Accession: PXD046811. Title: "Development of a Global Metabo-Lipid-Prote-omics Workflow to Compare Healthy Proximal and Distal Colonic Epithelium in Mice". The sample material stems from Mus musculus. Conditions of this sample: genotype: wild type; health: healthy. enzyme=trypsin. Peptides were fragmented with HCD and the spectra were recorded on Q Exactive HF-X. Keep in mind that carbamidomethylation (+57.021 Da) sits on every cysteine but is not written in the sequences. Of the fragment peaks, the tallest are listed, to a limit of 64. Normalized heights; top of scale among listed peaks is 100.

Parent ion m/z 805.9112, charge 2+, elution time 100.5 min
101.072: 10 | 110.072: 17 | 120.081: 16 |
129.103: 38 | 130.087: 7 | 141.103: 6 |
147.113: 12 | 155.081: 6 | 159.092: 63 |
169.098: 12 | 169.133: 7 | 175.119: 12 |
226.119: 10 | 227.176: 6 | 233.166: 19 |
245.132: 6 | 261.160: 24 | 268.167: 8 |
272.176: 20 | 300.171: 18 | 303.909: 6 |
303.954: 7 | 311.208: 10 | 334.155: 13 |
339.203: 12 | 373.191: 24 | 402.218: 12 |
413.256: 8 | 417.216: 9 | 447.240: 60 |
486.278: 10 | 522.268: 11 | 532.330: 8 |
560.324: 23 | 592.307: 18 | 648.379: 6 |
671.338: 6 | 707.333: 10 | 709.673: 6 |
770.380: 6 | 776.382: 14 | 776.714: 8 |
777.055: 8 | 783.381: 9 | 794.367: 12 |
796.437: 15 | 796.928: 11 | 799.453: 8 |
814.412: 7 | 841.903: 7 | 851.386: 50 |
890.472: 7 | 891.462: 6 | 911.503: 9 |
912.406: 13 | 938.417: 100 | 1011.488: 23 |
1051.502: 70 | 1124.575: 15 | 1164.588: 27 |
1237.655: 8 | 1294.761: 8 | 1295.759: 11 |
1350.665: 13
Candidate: IFWLLSGSDSQTTR [99%]
Mods: none; Elemental formula: C72H111N19O23; Monoisotopic mass: 1609.8100 Da; Precursor error: -1.3 ppm; Explained intensity: 59%; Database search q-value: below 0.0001; Protein: Threonine synthase-like 2 (Thnsl2, Q80W22); Protein positions: 325-338; Order not fixed by the main ion series: I1-F2, S10-T13
Fragment matches:
175.119 y1
592.307 y5
707.333 y6
794.367 y7
851.386 y8
938.417 y9
1051.502 y10
1164.588 y11
1350.665 y12
261.160 b2
447.240 b3
560.324 b4
799.453 b7-H2O
233.166 a2
532.330 a4
227.176 LL internal
272.176 WL-CO internal
300.171 WL internal
334.155 FW internal
413.256 WLL internal
101.072 immonium Q
120.081 immonium F
159.092 immonium W